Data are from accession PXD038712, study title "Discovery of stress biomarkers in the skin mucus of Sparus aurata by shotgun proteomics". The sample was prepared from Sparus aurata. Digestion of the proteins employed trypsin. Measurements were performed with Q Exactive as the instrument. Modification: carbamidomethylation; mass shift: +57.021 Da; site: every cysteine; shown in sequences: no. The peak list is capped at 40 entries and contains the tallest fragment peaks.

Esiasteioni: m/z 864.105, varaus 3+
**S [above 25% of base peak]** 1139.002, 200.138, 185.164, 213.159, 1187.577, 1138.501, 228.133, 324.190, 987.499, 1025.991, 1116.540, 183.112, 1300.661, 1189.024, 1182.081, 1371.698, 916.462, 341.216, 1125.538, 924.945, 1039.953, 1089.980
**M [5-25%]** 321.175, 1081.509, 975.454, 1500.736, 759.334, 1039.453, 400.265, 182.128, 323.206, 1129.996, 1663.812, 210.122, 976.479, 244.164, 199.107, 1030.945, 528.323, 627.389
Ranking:
  QVLAQTTGQYEALAEACEVQRPK 0.99
Molecular formula: C110H180N32O38S
Matched intensity: 67%
Backbone bonds with an ion: 16 of 22
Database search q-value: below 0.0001
From protein: Niban apoptosis regulator 2a (NIBAN2, A0A671YY42)
Organism: Sparus aurata
Precursor neutral mass: 2589.293 Da
Order taken from the database: Q1-V2, A4-Q5, G8-Q9, C17-E18, P22-K23
What each peak is: 244.164 y2; 400.265 y3; 528.323 y4; 627.389 y5; 916.462 y7; 987.499 y8; 1116.540 y9; 1187.577 y10; 1300.661 y11; 1371.698 y12; 1500.736 y13; 1663.812 y14; 924.945 y16²⁺; 1025.991 y18²⁺; 1125.538 y20²⁺; 1182.081 y21²⁺; 228.133 b2; 341.216 b3; 1081.509 y19-NH3²⁺; 210.122 b2-H2O; 323.206 b3-H2O; 324.190 b3-NH3; 200.138 a2; 185.164 VL-CO internal; 213.159 VL internal